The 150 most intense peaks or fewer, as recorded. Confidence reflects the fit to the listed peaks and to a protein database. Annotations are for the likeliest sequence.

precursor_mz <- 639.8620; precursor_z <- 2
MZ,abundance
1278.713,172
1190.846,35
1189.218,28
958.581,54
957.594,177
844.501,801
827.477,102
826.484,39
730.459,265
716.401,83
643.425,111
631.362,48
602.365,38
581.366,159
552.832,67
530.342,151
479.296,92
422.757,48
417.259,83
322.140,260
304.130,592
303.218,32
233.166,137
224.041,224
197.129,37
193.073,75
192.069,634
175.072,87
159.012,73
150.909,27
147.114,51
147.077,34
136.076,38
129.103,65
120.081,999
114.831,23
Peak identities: F immonium = 120.08 | y7 = 844.50 | b3-H2O = 304.13 | y6 = 730.46 | b3 = 322.14 | y8 = 957.59 | parent = 1278.71 | y4 = 530.34 | y5 = 643.43 | y7-NH3 = 827.48 | y8(2+) = 479.30 | b2 = 175.07 | y3 = 417.26 | y9(2+) = 552.83 | y1-H2O = 129.10 | y1 = 147.11 | y7(2+) = 422.76 | y7-H2O = 826.48 | a2 = 147.08 | y2 = 303.22
Top hit: SSFINSLINRK
Probability: 0.99
Next best: -
Mods: none | Chemical formula: C56H95N17O17 | Monoisotopic mass: 1277.7092 Da | Precursor error: +0.2 ppm | Explained intensity: 71% | Cleavages seen: 9 of 10 | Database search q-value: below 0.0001 | Protein match: Probable GTP-binding protein EngB (engB, P38424) | Taxon: Bacillus subtilis

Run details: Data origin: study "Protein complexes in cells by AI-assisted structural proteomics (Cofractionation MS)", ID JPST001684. Sample origin: Bacillus subtilis subsp. subtilis str. 168. Proteins were subjected to digestion with trypsin. Acquisition was done on Q Exactive.